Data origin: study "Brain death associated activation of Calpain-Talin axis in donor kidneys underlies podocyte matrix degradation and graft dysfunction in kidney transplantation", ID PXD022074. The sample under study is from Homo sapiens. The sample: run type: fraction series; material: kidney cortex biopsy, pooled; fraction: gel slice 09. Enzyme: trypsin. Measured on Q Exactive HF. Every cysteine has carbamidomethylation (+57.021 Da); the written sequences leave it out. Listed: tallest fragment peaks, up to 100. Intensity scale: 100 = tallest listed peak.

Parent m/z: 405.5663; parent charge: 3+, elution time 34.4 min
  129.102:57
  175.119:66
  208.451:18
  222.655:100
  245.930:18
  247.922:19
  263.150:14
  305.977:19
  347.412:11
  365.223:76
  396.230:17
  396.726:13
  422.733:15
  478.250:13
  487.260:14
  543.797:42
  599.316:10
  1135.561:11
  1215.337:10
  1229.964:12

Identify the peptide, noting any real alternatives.
KLEDLGDLRR
Match confidence: 0.99

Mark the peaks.
175.119: y1 | 222.655: y3²⁺ | 365.223: y6²⁺ | 422.733: y7²⁺ | 478.250: y8-H2O²⁺ | 487.260: y8²⁺ | 543.797: y9²⁺ | 599.316: y5-NH3

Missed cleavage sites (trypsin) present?
missed=2; after K1 and R9.

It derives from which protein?
Protein Hook homolog 3 (HOOK3, Q86VS8), residues 326 to 335.

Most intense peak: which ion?
At m/z 222.655 the ion is y3²⁺, which denotes the last 3 residues (LRR), charge 2+.